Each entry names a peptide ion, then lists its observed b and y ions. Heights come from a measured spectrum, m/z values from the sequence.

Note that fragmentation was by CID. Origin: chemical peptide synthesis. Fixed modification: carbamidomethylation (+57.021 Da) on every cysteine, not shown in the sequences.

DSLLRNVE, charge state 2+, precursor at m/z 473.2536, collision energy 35
[148.060, 0.274] y1|[203.066, 0.063] b2|[247.129, 0.089] y2
[259.140, 0.016] y4++|[293.171, 0.002] b5++|[316.150, 0.125] b3
[350.193, 0.019] b6++|[361.172, 0.056] y3|[372.224, 0.167] y6++
[399.727, 0.482] b7++|[415.740, 0.024] y7++|[429.234, 0.189] b4
[517.273, 0.465] y4|[585.336, 0.225] b5|[630.357, 0.506] y5
[699.378, 0.155] b6|[743.441, 0.172] y6|[798.447, 1.000] b7
[830.473, 0.010] y7

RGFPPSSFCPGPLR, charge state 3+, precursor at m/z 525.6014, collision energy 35
[175.119, 0.015] y1|[181.103, 0.001] b3++|[214.130, 0.002] b2
[221.642, 0.002] y4++|[270.169, 0.172] y5++|[278.156, 0.012] b5++
[288.203, 0.015] y2|[321.672, 0.008] b6++|[350.184, 0.096] y6++
[361.198, 0.033] b3|[365.188, 0.004] b7++|[385.256, 0.025] y3
[423.718, 0.037] y7++|[438.722, 0.081] b8++|[442.277, 0.045] y4
[458.251, 0.024] b4|[467.234, 0.018] y8++|[510.750, 0.272] y9++
[518.737, 1.000] b9++|[539.330, 0.623] y5|[559.277, 0.015] y10++
[567.263, 0.029] b10++|[595.774, 0.024] b11++|[607.803, 0.024] y11++
[642.336, 0.014] b6|[644.301, 0.011] b12++|[681.337, 0.021] y12++
[699.361, 0.085] y6|[709.848, 0.019] y13++|[729.368, 0.032] b7
[846.429, 0.008] y7|[876.436, 0.054] b8|[933.461, 0.007] y8
[1020.493, 0.006] y9|[1036.467, 0.044] b9

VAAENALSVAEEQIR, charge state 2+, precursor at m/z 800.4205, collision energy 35
[242.150, 0.005] b3|[288.203, 0.072] y2|[371.193, 0.029] b4
[416.262, 0.136] y3|[466.246, 0.018] y8++|[485.235, 0.054] b5
[545.304, 0.272] y4|[556.273, 0.129] b6|[558.306, 0.007] y10++
[615.328, 0.010] y11++|[669.357, 0.253] b7|[674.347, 0.372] y5
[679.849, 0.075] y12++|[715.368, 0.078] y13++|[745.384, 1.000] y6
[750.886, 0.021] y14++|[756.389, 0.104] b8|[844.452, 0.299] y7
[855.457, 0.193] b9|[926.494, 0.131] b10|[931.484, 0.801] y8
[1044.568, 0.387] y9|[1055.537, 0.101] b11|[1115.605, 0.104] y10
[1184.579, 0.076] b12|[1229.648, 0.135] y11|[1312.638, 0.066] b13
[1358.691, 0.057] y12|[1425.722, 0.055] b14|[1429.728, 0.008] y13

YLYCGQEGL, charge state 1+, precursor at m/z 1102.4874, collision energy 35
[440.218, 0.033] b3|[446.225, 0.022] y4|[503.246, 0.070] y5
[600.249, 0.104] b4|[657.270, 0.066] b5|[663.277, 0.442] y6
[785.329, 0.442] b6|[826.340, 0.746] y7|[914.371, 1.000] b7
[939.424, 0.019] y8|[971.393, 0.369] b8

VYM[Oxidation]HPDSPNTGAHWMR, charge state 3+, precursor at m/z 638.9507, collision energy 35
[263.139, 0.038] b2|[274.120, 0.006] b4++|[306.159, 0.038] y2
[315.152, 0.086] y4++|[379.182, 0.058] y6++|[380.160, 0.013] b6++
[410.174, 0.097] b3|[423.676, 0.019] b7++|[429.706, 0.049] y7++
[472.203, 0.029] b8++|[492.239, 0.181] y3|[529.224, 0.046] b9++
[535.253, 0.113] y9++|[547.233, 0.224] b4|[578.769, 0.448] y10++
[579.748, 0.104] b10++|[608.259, 0.140] b11++|[629.298, 0.750] y4
[643.777, 0.001] b12++|[644.286, 0.001] b5|[684.809, 1.000] y12++
[700.335, 0.070] y5|[712.307, 0.103] b13++|[753.339, 0.415] y13++
[757.356, 0.158] y6|[759.313, 0.145] b6|[805.346, 0.058] b14++
[826.856, 0.199] y14++|[846.345, 0.052] b7|[858.404, 0.108] y7
[870.867, 0.050] b15++|[908.388, 0.045] y15++|[943.398, 0.017] b8
[972.447, 0.029] y8|[1057.441, 0.033] b9|[1069.500, 0.033] y9
[1156.532, 0.030] y10|[1158.488, 0.011] b10|[1215.510, 0.006] b11
[1271.559, 0.012] y11|[1286.547, 0.027] b12|[1368.611, 0.011] y12